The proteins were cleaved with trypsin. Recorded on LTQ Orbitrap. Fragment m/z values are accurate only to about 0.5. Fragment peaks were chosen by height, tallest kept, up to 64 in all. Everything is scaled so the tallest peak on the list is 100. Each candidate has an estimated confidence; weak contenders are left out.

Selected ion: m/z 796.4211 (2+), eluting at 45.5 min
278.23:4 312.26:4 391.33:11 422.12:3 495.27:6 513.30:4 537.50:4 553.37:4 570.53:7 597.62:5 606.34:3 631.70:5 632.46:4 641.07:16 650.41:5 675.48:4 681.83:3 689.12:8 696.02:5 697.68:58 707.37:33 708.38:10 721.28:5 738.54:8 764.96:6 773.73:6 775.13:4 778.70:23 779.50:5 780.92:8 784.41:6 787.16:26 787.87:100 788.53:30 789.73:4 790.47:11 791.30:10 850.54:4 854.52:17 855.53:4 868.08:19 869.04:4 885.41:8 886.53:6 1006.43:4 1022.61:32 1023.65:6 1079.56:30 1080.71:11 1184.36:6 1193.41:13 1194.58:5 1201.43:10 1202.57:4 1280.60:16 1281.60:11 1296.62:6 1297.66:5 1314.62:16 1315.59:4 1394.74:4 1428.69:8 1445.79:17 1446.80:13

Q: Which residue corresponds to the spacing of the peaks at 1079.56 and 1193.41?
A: The gap equals 113.85 and corresponds to asparagine (N), which has a residue mass of 114.04.

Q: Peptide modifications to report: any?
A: Yes, it is modified: carbamidomethylation on C11.

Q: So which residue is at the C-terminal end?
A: K (lysine).

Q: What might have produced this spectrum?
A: VVISNGPAFGC(cam)VLMK (confidence 99%)

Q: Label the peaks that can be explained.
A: 278.23 y2, 312.26 b3, 391.33 y3, 495.27 b5-H2O, 513.30 b5, 553.37 b6-NH3, 570.53 b6, 641.07 y12++, 697.68 y13++, 707.37 y6, 708.38 y6 isotope, 721.28 b8-NH3, 738.54 b8, 787.87 precursor-H2O++, 854.52 y7, 855.53 y7 isotope, 885.41 b9, 1022.61 y9, 1023.65 y9 isotope, 1079.56 y10, 1080.71 y10 isotope, 1193.41 y11, 1194.58 y11 isotope, 1201.43 b12, 1202.57 b12 isotope, 1280.60 y12, 1281.60 y12 isotope, 1296.62 b13-H2O, 1314.62 b13, 1315.59 b13 isotope, 1428.69 b14-NH3, 1445.79 b14, 1446.80 b14 isotope

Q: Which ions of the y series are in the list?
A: y2, y3, y6, y7, y9, y10, y11, y12 and y13.

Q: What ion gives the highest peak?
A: Peak at m/z 787.87, assigned precursor-H2O++: the whole peptide after loss of water.